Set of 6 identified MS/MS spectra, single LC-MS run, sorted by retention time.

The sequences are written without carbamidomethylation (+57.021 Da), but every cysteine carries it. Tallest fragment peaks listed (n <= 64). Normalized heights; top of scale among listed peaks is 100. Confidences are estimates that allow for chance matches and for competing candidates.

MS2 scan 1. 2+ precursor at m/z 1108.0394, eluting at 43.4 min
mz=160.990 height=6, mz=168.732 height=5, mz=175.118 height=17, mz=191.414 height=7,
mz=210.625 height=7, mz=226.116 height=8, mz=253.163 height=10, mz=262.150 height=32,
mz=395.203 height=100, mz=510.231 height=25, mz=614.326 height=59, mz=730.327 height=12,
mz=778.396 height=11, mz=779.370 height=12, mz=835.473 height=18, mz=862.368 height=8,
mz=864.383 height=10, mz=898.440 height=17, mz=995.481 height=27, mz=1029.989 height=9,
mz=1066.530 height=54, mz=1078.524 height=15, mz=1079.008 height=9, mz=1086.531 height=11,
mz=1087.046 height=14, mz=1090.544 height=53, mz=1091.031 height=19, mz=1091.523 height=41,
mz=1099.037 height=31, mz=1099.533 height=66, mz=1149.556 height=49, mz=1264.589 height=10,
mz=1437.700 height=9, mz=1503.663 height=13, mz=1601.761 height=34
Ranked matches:
1. LRGTADVTHDLQEMKEESR, very likely
Modified residues: none
Precursor mass error: -2.5 ppm
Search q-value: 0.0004
Neutral mass: 2214.064 Da
Order not fixed by the main ion series: L1-D6, V7-H9, L11-E13, M14-E17
Peak labels: 175.118 = y1, 262.150 = y2, 779.370 = y6, 1149.556 = y9, 1264.589 = y10, 1601.761 = y13, 614.326 = b6, 1066.530 = b10, 253.163 = b2-NH3, 1099.037 = precursor-H2O++, 1099.533 = precursor-NH3++

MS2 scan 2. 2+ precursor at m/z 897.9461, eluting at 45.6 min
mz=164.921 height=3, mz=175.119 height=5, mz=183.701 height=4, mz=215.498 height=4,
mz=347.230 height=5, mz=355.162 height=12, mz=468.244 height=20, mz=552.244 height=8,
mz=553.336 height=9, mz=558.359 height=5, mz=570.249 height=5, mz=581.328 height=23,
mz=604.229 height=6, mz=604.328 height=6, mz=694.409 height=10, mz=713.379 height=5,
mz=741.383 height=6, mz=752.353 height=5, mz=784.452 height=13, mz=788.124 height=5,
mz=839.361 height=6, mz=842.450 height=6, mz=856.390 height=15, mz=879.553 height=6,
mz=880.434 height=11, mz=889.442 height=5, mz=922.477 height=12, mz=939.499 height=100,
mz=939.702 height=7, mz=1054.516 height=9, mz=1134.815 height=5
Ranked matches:
1. AGLTFNHDPPLSQNQR, very likely
Modified residues: none
Precursor mass error: -1.8 ppm
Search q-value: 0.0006
Neutral mass: 1793.878 Da
Order not fixed by the main ion series: A1-H7, P10-Q15
Peak labels: 175.119 = y1, 842.450 = y7, 939.499 = y8, 1054.516 = y9, 741.383 = b7, 856.390 = b8, 922.477 = y8-NH3, 839.361 = b8-NH3, 889.442 = precursor-NH3++

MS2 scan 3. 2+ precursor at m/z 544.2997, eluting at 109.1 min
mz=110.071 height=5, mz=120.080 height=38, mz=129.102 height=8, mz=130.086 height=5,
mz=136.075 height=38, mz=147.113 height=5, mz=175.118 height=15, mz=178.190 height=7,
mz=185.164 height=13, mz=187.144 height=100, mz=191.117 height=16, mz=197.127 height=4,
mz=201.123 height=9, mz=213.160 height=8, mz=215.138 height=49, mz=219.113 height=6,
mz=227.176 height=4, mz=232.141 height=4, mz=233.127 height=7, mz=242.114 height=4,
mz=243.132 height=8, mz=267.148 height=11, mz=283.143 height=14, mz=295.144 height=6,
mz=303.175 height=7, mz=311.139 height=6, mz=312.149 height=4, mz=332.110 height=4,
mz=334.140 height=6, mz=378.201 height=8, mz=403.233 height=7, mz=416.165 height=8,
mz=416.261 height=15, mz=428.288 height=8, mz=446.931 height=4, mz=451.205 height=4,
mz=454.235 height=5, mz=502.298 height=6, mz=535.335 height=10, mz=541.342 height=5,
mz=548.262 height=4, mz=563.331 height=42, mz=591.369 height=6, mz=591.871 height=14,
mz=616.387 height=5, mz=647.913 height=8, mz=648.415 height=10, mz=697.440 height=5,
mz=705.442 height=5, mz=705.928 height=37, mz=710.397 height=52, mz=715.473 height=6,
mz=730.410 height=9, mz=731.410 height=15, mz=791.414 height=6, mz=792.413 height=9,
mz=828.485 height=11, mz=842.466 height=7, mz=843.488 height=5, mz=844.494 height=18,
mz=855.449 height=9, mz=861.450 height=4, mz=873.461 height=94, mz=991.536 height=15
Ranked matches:
1. TLYFFIAGR, near certain
Modified residues: none
Precursor mass error: -1.3 ppm
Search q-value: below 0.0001
Neutral mass: 1086.585 Da
Order not fixed by the main ion series: T1-L2
Peak labels: 175.118 = y1, 232.141 = y2, 303.175 = y3, 416.261 = y4, 563.331 = y5, 710.397 = y6, 873.461 = y7, 215.138 = b2, 378.201 = b3, 197.127 = b2-H2O, 187.144 = a2, 267.148 = int(FF-CO), 283.143 = int(YF-CO), 295.144 = int(FF), 311.139 = int(YF), 120.080 = immonium F, 136.075 = immonium Y

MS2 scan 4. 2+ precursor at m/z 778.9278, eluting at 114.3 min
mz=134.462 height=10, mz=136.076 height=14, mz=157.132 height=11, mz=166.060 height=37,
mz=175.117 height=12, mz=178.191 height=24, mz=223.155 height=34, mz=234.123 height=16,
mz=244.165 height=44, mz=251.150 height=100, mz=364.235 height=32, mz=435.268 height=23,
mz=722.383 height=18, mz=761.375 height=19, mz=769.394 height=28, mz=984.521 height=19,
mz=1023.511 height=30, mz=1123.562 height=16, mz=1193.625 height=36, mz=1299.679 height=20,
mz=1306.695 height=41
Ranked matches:
1. IHLAVTEMASLFPK, very likely
Modified residues: none
Precursor mass error: -1.4 ppm
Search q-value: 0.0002
Neutral mass: 1555.841 Da
Order not fixed by the main ion series: T6-F12, P13-K14
Peak labels: 244.165 = y2, 1023.511 = y9, 1193.625 = y11, 1306.695 = y12, 722.383 = y13++, 251.150 = b2, 364.235 = b3, 435.268 = b4, 223.155 = a2

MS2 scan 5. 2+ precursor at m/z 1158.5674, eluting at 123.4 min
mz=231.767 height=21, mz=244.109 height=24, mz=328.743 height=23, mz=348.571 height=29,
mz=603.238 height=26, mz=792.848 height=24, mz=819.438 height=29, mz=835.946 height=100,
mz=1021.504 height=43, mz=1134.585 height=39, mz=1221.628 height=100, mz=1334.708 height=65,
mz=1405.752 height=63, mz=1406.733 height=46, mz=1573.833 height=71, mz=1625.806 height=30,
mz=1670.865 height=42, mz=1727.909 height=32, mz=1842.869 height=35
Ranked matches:
1. GWETDGPPAALSIMAQSTSIQR, very likely
Modified residues: none
Precursor mass error: -0.6 ppm
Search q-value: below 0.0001
Neutral mass: 2315.120 Da
Order not fixed by the main ion series: G1-W2, E3-D5, P8-A9, M14-A15, Q16-R22
Peak labels: 819.438 = y7, 1021.504 = y9, 1134.585 = y10, 1221.628 = y11, 1334.708 = y12, 1405.752 = y13, 1573.833 = y15, 1670.865 = y16, 835.946 = y16++, 1727.909 = y17, 244.109 = b2

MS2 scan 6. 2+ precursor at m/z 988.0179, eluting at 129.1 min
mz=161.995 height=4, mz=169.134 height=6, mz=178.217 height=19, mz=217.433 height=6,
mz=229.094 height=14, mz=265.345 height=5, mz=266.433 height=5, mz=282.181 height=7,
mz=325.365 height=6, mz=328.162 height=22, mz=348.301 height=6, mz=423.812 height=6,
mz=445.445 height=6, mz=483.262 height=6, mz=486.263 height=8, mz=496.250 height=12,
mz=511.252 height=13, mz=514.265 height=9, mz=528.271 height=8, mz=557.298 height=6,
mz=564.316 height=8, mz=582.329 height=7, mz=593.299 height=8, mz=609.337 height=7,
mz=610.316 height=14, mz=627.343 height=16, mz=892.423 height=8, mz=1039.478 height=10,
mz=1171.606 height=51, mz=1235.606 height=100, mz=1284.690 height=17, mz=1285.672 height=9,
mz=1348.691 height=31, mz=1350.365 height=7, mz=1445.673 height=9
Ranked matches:
1. ISVNNVLPVFDNLM(+15.99)QQK, very likely
Modified residues: oxidation on M14
Precursor mass error: -1.6 ppm
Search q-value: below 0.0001
Neutral mass: 1974.021 Da
Order not fixed by the main ion series: I1-N5, P8-V9, D11-K17
Peak labels: 892.423 = y7, 1039.478 = y8, 1235.606 = y10, 1348.691 = y11, 528.271 = b5, 627.343 = b6, 486.263 = y4-CH4SO, 1171.606 = y10-CH4SO, 1284.690 = y11-CH4SO, 282.181 = b3-H2O, 511.252 = b5-NH3, 609.337 = b6-H2O, 610.316 = b6-NH3, 229.094 = int(NN), 328.162 = int(VNN)

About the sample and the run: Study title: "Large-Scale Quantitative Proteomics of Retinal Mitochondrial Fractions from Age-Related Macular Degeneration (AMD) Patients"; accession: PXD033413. Taxon: Homo sapiens. Sample conditions: material: retinal pigment epithelium, organelle-enriched fraction; clinical group: early AMD (Minnesota Grading System stage 2). Digest: trypsin. The spectra were recorded on Orbitrap Fusion Lumos.